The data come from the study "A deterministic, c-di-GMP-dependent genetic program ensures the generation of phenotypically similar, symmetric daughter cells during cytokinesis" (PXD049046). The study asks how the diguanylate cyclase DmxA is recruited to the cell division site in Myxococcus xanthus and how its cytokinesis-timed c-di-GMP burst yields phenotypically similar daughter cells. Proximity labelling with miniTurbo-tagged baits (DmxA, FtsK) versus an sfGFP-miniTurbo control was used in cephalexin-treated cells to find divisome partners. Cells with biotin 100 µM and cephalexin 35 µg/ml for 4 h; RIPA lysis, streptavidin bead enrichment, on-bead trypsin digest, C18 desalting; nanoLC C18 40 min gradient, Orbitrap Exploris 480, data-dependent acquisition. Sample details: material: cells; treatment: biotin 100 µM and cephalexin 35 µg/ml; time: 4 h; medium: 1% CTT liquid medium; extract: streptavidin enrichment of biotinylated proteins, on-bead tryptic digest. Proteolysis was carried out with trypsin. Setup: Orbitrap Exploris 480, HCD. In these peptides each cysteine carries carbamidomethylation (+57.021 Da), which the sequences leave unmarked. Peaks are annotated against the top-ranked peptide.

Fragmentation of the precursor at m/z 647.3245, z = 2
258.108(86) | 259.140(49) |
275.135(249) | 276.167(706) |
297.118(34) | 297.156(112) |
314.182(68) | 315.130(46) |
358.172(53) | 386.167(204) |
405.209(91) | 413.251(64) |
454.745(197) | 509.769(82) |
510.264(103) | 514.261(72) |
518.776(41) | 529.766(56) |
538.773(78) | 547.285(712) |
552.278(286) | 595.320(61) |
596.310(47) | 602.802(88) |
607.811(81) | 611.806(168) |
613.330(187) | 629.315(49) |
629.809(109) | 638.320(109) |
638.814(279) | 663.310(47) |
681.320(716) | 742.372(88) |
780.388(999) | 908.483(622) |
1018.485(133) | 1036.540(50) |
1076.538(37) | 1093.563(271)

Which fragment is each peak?
276.17 = y2, 405.21 = y3, 552.28 = y4, 681.32 = y5, 780.39 = y6, 908.48 = y7, 454.75 = y7^2+, 1036.54 = y8, 518.78 = y8^2+, 1093.56 = y9, 547.29 = y9^2+, 611.81 = y10^2+, 258.11 = b3, 386.17 = b4, 514.26 = b5, 613.33 = b6, 742.37 = b7, 1018.49 = b9, 259.14 = y2-17, 663.31 = y5-18, 509.77 = y8-18^2+, 510.26 = y8-17^2+, 1076.54 = y9-17, 538.77 = y9-17^2+, 602.80 = y10-18^2+, 595.32 = b6-18, 596.31 = b6-17, 358.17 = a4, 638.32 = prec-18^2+, 638.81 = prec-17^2+, 297.12 = int(EGQ-18), 314.18 = int(GQK), 315.13 = int(EGQ), 413.25 = int(GQKV)

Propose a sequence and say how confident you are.
* AEGQKVEFETR 99%

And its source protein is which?
Cold-shock protein (BHS09_08000, A0AAE6FX64), residues 43 to 53; number of other genes with the same peptide: 1.

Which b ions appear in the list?
b3, b4, b5, b6, b7 and b9.

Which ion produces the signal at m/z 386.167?
m/z 386.167 is labelled b4, which refers to the first 4 residues (AEGQ), charge 1+.

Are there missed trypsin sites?
n = 1; after K5.